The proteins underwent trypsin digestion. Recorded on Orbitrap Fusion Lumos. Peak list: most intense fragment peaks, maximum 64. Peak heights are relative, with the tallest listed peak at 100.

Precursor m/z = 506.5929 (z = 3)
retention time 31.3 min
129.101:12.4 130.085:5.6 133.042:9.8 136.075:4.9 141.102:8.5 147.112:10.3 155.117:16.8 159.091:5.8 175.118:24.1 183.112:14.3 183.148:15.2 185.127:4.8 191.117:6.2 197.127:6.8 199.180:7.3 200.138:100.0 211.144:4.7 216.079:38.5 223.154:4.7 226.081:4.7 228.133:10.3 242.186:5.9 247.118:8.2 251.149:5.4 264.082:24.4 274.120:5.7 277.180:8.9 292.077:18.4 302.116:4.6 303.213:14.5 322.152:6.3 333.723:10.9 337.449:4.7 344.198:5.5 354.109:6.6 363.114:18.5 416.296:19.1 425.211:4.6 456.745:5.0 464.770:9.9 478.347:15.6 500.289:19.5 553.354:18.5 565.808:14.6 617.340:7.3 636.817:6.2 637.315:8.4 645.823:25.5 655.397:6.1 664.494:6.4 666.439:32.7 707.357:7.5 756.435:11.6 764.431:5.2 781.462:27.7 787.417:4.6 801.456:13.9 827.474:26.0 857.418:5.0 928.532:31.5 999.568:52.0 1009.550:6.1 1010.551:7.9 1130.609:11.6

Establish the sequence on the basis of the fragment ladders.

The precursor m/z of 506.5929 at charge 3+ translates to a neutral mass of 1516.757 Da.

y ions in order from the C-terminus, measured from water plus a proton (19.018):
y1 175.118: +156.100 = R
y2 303.213: +128.095 = K
y3 416.296: +113.083 = L/I
y4 553.354: +137.058 = H
y5 666.439: +113.085 = L/I
y6 781.462: +115.023 = D
y7 928.532: +147.070 = F
y8 999.568: +71.036 = A
y9 1130.609: +131.041 = M
MH+ - last y ion: 387.16 = residues not identified by this step

Partial sequence: <387.16>MAFDLHLKR. Mass does not tell L from I, so L stands for either.

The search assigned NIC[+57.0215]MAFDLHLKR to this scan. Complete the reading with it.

NIC[+57.0215] accounts for the 387.16 gap (calc. 387.158).
Calculated mass 1516.764 Da; observed 1516.757 Da.

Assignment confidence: confident
Annotation: 200.14 (a2+), 999.57 (y8+), 666.44 (y5+), 928.53 (y7+), 781.46 (y6+), 645.82 (y10++), 264.08 (internal C[+57.0215]M-CO), 175.12 (y1+), 500.29 (y8++), 416.30 (y3+), 553.35 (y4+), 363.11 (internal C[+57.0215]MA), 292.08 (internal C[+57.0215]M), 565.81 (y9++), 303.21 (y2+), 1130.61 (y9+), 333.72 (y5++), 228.13 (b2+), 464.77 (y7++), 133.04 (Imm-C(cam)), 277.18 (y4++), 637.32 (y10-NH3++), 636.82 (y10-H2O++), 242.19 (internal LK), 274.12 (internal IC[+57.0215]), 251.15 (internal LH), 764.43 (y6-NH3+), 223.15 (internal LH-CO)